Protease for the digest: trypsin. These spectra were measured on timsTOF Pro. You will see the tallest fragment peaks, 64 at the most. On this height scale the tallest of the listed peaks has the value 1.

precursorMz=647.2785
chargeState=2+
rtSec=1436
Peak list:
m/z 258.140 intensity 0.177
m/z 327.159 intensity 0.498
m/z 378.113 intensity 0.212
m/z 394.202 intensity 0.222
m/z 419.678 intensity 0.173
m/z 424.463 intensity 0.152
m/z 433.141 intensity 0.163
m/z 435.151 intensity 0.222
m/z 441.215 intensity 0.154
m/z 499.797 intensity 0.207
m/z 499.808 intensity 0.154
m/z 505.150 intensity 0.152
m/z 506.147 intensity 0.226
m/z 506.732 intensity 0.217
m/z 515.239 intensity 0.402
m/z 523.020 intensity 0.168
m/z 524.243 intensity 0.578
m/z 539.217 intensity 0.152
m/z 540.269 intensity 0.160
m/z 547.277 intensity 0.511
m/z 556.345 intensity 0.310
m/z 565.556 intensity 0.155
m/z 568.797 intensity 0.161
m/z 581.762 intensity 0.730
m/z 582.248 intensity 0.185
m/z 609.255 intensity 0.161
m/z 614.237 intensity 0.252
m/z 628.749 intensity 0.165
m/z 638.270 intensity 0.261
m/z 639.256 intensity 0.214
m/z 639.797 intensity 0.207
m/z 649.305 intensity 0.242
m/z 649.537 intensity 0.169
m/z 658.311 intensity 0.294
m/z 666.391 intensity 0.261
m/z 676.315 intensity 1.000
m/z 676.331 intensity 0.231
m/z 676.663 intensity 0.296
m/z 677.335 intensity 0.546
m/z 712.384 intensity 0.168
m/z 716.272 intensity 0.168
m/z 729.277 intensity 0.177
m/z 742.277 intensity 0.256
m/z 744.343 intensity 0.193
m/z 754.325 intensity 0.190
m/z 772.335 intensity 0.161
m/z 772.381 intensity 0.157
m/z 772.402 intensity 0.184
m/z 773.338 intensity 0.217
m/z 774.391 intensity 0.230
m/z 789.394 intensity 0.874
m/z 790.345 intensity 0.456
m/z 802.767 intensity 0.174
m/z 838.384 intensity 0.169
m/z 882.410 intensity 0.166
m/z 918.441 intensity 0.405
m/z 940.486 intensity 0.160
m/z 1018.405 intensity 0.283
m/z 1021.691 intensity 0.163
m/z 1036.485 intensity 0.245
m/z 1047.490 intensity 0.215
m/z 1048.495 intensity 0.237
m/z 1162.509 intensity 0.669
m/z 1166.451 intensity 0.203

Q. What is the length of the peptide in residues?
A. Length: 10 residues.

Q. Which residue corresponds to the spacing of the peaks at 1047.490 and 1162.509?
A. The gap comes to 115.019. The residue that fits is aspartate (D), residue mass 115.027.

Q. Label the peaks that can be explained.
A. 547.277 -> y4; 676.331 -> y5 +E; 789.394 -> y6 +L; 918.441 -> y7 +E; 1047.490 -> y8 +E; 524.243 -> y8^2+; 1162.509 -> y9 +D; 581.762 -> y9^2+; 505.150 -> b4; 1018.405 -> b8; 258.140 -> y2-18; 658.311 -> y5-18; 772.381 -> y6-17; 515.239 -> y8-18^2+; 729.277 -> b6-18; 638.270 -> precursor-18^2+; 1048.495 -> y8 13C

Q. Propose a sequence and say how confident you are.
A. MDEELERDEK, 0.99

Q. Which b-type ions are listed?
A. b4 and b8.